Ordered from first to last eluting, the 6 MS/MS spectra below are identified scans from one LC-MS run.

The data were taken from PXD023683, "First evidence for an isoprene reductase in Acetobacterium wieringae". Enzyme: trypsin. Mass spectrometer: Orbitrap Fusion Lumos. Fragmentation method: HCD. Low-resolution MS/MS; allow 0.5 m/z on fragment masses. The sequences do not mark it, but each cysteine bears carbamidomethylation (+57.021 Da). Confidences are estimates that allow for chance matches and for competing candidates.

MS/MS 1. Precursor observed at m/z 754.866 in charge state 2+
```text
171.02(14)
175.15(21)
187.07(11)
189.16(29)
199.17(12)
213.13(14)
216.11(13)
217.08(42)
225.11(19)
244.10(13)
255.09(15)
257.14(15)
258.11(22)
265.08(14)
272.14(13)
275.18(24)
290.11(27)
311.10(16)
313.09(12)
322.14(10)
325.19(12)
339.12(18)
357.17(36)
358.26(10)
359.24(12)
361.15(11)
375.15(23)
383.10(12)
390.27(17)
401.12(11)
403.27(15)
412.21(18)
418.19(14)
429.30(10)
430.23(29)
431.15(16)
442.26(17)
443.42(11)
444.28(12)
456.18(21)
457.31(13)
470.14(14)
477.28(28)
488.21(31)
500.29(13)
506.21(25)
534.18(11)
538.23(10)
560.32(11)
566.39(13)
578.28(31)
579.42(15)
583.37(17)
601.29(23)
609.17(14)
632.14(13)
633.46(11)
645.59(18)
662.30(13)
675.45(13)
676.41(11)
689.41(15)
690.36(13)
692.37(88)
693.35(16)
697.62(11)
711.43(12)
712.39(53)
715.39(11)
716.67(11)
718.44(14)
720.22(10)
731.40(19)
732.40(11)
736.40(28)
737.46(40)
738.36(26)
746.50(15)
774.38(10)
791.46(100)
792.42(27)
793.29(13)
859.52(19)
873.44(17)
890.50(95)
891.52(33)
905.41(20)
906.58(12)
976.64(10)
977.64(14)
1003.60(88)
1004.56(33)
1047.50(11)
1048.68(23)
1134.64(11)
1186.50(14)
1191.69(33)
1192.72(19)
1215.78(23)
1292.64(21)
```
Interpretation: SETGMLVVNTSDQK
Chance of being right: 0.99
Monoisotopic mass: 1507.7188 Da
Peak identities: a2 189.16, b2-H2O 199.17, b2 217.08, y2 275.18, a3 290.11, b4-H2O 357.17, b4-H2O M+1 358.26, b4 375.15, y3 390.27, y4 477.28, b5-H2O 488.21, b5 506.21, y5-H2O 560.32, y5 578.28, y5 M+1 579.42, b6-H2O 601.29, y6 692.37, y6 M+1 693.35, y13^2+ 711.43, b7 718.44, y7-NH3 774.38, y7 791.46, y7 M+1 792.42, y8-NH3 873.44, y8 890.50, y8 M+1 891.52, y9 1003.60, y9 M+1 1004.56, y10 1134.64, y11 1191.69, y11 M+1 1192.72, y12 1292.64

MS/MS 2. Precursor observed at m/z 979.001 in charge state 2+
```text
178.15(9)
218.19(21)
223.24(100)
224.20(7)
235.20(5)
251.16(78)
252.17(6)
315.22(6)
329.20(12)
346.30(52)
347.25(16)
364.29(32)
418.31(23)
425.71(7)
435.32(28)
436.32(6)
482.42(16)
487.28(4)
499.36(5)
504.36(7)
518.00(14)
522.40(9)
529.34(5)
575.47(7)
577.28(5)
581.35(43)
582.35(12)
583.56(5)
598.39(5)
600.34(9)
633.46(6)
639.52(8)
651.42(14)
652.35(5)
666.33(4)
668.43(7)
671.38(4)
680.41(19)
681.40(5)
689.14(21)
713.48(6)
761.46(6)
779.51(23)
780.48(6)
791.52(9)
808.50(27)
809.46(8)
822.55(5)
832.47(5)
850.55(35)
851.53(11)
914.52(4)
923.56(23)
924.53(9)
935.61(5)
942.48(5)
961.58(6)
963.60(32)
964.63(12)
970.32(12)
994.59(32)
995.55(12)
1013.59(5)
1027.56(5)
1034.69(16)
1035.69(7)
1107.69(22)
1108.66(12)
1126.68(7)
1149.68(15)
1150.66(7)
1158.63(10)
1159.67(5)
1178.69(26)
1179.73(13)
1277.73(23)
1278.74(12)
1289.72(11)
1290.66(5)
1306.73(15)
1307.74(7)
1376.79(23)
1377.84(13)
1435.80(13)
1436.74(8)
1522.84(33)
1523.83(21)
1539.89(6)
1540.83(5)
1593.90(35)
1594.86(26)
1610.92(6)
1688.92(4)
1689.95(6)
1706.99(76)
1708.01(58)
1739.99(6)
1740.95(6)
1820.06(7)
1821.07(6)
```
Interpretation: HILASEQALADQVYAEAK
Chance of being right: 0.99
Monoisotopic mass: 1955.9953 Da
Peak identities: y2 218.19, a2 223.24, b2 251.16, y3-H2O 329.20, b3-H2O 346.30, y3 347.25, b3 364.29, y4 418.31, b4 435.32, b4 M+1 436.32, b9^2+ 482.42, b5-H2O 504.36, b10^2+ 518.00, b5 522.40, y5 581.35, y5 M+1 582.35, b6-H2O 633.46, b6 651.42, b6 M+1 652.35, y6 680.41, y6 M+1 681.40, b13^2+ 689.14, b7-H2O 761.46, b7 779.51, b7 M+1 780.48, y7-NH3 791.52, y7 808.50, y7 M+1 809.46, a8 822.55, b8-H2O 832.47, b8 850.55, b8 M+1 851.53, y8 923.56, y8 M+1 924.53, a9 935.61, b9 963.60, b9 M+1 964.63, parent-H2O^2+ 970.32, y9 994.59, y9 M+1 995.55, b10 1034.69, b10 M+1 1035.69, y10 1107.69, y10 M+1 1108.66, b11 1149.68, b11 M+1 1150.66, y11 1178.69, y11 M+1 1179.73, b12 1277.73, b12 M+1 1278.74, y12-NH3 1289.72, y12-NH3 M+1 1290.66, y12 1306.73, y12 M+1 1307.74, b13 1376.79, b13 M+1 1377.84, y13 1435.80, y13 M+1 1436.74, y14 1522.84, y14 M+1 1523.83, b14 1539.89, b14 M+1 1540.83, y15 1593.90, y15 M+1 1594.86, b15 1610.92, y16-H2O 1688.92, y16-NH3 1689.95, y16 1706.99, y16 M+1 1708.01, b16 1739.99, b16 M+1 1740.95, y17 1820.06, y17 M+1 1821.07

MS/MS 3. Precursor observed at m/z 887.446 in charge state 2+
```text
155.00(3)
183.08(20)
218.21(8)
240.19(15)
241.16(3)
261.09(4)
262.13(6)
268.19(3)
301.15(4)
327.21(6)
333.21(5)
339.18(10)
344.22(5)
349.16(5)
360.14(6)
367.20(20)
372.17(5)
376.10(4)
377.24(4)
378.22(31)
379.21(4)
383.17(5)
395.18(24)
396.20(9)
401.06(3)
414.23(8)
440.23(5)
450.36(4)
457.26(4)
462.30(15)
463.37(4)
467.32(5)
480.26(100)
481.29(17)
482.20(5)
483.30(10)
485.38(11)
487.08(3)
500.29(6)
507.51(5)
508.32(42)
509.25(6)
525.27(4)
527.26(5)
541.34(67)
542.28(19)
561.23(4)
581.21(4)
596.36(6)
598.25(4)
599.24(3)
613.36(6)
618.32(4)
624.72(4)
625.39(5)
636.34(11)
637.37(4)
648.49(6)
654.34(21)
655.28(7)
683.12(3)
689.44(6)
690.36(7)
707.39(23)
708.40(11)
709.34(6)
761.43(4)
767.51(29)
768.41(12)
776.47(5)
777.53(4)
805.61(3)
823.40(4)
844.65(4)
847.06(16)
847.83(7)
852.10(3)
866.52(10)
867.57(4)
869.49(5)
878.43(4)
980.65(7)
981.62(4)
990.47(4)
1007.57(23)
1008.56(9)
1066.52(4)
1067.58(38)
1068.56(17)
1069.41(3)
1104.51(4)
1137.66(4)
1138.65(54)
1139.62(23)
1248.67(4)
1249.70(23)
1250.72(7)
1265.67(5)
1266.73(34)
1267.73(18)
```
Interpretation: (pyro)-QEGPIQASNVLIYCAK
Chance of being right: 0.99
Monoisotopic mass: 1772.8767 Da
Peak identities: y2 218.21, b2 241.16, a4 367.20, b4-H2O 377.24, y3 378.22, y3 M+1 379.21, b4 395.18, b4 M+1 396.20, a5 480.26, b5 508.32, b5 M+1 509.25, y4 541.34, y4 M+1 542.28, b6-H2O 618.32, b6 636.34, y5 654.34, y5 M+1 655.28, b7-H2O 689.44, b7-NH3 690.36, b7 707.39, b7 M+1 708.40, y6 767.51, y6 M+1 768.41, b8-H2O 776.47, y7 866.52, y7 M+1 867.57, y8 980.65, y8 M+1 981.62, b10-NH3 990.47, b10 1007.57, b10 M+1 1008.56, y9 1067.58, y9 M+1 1068.56, y10 1138.65, y10 M+1 1139.62, y11-H2O 1248.67, y11-NH3 1249.70, y11-NH3 M+1 1250.72, y11 1266.73, y11 M+1 1267.73

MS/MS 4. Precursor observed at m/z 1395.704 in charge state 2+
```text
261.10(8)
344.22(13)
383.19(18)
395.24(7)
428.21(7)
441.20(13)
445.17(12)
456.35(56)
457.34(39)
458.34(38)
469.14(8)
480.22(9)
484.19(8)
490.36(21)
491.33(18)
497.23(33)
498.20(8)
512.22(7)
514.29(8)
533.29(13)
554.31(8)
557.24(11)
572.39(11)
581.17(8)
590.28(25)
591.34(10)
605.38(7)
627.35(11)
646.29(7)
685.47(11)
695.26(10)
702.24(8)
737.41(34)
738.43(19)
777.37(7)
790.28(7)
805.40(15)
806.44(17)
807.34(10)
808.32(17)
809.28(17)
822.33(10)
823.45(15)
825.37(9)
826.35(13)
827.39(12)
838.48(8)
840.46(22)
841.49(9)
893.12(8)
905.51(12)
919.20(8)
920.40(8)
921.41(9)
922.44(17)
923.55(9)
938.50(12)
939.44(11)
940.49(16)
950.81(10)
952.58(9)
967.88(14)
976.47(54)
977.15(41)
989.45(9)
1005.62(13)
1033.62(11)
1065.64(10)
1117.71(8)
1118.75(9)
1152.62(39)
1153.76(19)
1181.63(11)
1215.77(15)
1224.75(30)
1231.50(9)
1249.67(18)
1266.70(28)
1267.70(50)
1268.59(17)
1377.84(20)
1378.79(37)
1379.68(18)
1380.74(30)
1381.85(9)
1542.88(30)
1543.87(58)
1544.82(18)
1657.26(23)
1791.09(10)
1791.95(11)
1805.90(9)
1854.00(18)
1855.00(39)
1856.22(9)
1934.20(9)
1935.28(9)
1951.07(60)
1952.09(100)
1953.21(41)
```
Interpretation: TNQPLGDNPPTIYINSTNIFGGTEVK
Chance of being right: 0.99
Monoisotopic mass: 2789.3872 Da
Peak identities: b3 344.22, b4 441.20, y5 533.29, b5 554.31, y6-H2O 572.39, y6 590.28, y6 M+1 591.34, y7 737.41, y7 M+1 738.43, b8-H2O 822.33, b8-NH3 823.45, b8 840.46, b8 M+1 841.49, b9-NH3 920.40, y18^2+ 976.47, y10 1065.64, y11 1152.62, y11 M+1 1153.76, y12-NH3 1249.67, y12 1266.70, y14 1542.88, y17 1854.00, y18 1951.07

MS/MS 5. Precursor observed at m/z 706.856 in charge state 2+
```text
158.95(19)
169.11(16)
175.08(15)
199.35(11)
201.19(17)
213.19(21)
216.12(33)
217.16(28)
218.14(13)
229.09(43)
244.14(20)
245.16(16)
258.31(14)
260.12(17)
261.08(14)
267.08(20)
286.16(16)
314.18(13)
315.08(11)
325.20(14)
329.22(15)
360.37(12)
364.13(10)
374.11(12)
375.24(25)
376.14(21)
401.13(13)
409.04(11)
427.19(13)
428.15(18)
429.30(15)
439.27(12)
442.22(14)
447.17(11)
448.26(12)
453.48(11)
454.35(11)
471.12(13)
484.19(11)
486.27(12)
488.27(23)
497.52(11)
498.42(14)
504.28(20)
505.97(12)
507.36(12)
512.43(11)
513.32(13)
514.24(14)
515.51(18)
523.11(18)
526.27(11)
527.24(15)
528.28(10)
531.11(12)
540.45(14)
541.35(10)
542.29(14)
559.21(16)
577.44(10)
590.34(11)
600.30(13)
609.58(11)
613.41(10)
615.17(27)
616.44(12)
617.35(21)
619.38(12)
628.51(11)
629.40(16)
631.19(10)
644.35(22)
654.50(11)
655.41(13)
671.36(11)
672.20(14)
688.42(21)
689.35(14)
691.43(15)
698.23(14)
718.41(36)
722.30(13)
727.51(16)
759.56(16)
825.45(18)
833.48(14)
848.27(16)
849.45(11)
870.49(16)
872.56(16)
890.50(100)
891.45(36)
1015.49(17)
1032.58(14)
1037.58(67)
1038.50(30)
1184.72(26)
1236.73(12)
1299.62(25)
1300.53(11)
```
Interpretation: IDFFGDTIESLR
Chance of being right: 0.99
Monoisotopic mass: 1411.6983 Da
Peak identities: y1 175.08, a2 201.19, b2 229.09, y3 375.24, b3 376.14, y4-H2O 486.27, y4 504.28, b4 523.11, y5-NH3 600.30, y5 617.35, y6 718.41, y7 833.48, y8 890.50, y8 M+1 891.45, y9 1037.58, y10 1184.72, y11 1299.62, y11 M+1 1300.53

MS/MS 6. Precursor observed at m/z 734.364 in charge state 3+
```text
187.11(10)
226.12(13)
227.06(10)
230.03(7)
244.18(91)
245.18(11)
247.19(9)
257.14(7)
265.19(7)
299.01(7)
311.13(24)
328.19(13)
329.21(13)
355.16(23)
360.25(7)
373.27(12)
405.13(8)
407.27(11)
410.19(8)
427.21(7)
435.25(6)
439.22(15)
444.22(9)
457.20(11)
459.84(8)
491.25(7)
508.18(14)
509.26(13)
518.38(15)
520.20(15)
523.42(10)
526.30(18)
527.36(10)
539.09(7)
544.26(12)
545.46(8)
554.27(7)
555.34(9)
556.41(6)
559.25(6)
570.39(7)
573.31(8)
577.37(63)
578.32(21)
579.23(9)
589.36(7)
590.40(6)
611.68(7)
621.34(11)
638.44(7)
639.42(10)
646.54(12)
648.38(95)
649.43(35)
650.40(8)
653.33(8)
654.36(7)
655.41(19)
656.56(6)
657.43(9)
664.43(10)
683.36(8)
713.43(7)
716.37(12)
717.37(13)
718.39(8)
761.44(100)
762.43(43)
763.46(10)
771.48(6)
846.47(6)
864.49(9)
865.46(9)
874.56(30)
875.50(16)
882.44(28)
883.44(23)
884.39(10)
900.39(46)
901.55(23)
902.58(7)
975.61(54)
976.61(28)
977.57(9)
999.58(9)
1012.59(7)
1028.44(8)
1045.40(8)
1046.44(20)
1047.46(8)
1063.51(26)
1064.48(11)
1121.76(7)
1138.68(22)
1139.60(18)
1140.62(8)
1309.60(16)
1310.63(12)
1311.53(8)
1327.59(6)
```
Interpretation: EAQQSLNEYYTILAGFEPK
Chance of being right: 0.99
Monoisotopic mass: 2200.0688 Da
Peak identities: y3^2+ 187.11, y2 244.18, b3-H2O 311.13, y3 373.27, b4-H2O 439.22, b4 457.20, y4 520.20, b9-H2O^2+ 523.42, b5-H2O 526.30, b5 544.26, y5-H2O 559.25, y5 577.37, y5 M+1 578.32, b6-H2O 639.42, y6 648.38, y6 M+1 649.43, b11-H2O^2+ 655.41, b6 657.43, b11^2+ 664.43, y7 761.44, y7 M+1 762.43, b7 771.48, y8 874.56, y8 M+1 875.50, b8-H2O 882.44, b8 900.39, b8 M+1 901.55, y9 975.61, y9 M+1 976.61, b9-H2O 1045.40, b9 1063.51, b9 M+1 1064.48, y10 1138.68, y10 M+1 1139.60, b11-H2O 1309.60, b11-H2O M+1 1310.63, b11 1327.59